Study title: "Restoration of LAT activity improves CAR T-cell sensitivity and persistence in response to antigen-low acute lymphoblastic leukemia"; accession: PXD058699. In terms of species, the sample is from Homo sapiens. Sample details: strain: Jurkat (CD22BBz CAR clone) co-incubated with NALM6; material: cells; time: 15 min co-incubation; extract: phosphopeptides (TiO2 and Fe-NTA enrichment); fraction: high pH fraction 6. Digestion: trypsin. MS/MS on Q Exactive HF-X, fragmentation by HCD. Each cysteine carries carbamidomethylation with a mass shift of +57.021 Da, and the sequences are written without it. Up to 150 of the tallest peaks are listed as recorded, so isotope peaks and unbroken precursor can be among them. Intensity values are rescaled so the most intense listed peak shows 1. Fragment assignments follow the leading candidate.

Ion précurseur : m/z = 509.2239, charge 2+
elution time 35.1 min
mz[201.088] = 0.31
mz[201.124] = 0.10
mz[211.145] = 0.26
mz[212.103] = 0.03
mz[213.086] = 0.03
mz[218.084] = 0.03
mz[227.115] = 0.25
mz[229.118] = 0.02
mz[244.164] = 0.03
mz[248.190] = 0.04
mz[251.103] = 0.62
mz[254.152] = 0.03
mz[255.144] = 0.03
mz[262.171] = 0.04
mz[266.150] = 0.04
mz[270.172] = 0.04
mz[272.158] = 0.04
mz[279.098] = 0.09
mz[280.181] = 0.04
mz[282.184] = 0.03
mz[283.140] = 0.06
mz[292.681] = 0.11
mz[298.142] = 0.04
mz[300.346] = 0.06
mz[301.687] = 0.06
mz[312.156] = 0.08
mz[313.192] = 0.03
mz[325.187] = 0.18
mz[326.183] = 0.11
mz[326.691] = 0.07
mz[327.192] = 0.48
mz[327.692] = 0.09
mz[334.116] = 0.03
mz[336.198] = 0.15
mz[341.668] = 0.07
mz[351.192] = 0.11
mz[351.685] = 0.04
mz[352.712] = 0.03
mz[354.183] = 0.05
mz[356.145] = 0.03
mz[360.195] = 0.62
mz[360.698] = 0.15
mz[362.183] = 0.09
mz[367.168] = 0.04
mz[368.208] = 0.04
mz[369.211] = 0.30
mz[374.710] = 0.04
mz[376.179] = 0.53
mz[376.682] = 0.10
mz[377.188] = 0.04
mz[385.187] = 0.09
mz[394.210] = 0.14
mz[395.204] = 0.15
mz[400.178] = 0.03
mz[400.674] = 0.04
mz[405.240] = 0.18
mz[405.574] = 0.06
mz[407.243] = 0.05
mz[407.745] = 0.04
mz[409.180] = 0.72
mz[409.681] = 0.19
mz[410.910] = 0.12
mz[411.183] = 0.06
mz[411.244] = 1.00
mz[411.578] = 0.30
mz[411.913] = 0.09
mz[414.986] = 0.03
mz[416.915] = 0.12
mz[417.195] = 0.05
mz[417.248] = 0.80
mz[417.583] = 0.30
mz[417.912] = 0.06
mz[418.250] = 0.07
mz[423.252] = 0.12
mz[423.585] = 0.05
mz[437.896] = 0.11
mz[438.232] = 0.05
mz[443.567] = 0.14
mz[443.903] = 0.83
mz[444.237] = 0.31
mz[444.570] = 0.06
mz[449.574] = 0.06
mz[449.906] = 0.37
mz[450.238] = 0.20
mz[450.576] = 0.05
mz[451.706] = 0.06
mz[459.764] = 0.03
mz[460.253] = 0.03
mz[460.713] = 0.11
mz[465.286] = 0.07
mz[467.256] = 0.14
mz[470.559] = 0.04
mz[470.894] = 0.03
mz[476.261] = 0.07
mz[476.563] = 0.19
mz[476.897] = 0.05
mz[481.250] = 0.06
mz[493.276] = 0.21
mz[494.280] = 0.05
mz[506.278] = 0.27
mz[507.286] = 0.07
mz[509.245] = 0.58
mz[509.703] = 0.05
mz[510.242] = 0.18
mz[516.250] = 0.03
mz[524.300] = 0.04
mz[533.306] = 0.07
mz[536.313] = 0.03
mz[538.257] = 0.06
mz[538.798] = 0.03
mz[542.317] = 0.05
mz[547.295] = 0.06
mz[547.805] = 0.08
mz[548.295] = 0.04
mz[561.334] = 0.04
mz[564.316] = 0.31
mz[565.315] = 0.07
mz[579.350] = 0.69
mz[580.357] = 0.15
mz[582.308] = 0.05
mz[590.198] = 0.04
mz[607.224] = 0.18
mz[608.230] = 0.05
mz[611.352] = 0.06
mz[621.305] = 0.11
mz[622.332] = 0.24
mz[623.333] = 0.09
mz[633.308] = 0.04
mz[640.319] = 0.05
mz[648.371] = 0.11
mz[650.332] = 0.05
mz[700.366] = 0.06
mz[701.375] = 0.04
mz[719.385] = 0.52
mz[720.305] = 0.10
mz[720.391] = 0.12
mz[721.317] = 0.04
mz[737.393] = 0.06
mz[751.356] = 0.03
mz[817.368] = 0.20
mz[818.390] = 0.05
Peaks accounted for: 201.088 (b2), 227.115 (y2), 298.142 (b3), 325.187 (int. PLN), 326.183 (y3), 360.195 (y7-98^2), 360.698 (y7-98^2 iso1), 395.204 (y4-98), 400.178 (y7-18^2), 400.674 (y7-17^2), 409.180 (y7^2), 409.681 (y7^2 iso1), 590.198 (y5-17), 607.224 (y5), 608.230 (y5 iso1), 622.332 (y6-98), 623.333 (y6-98 iso1), 719.385 (y7-98), 720.305 (y6), 720.391 (y7-98 iso1), 817.368 (y7)
Assignment: AEPLNS[Phospho]VAH (prob. 0.99)
Modifications: phosphorylation on S6 | Elemental formula: C40H65N12O17P | Theoretical neutral mass: 1016.4328 Da | Explained intensity: 22% | Bonds covered: 5 of 8 | Measured neutral mass: 1016.433 Da | Stretches of unproven order: A1-E2, N5-S6, A8-H9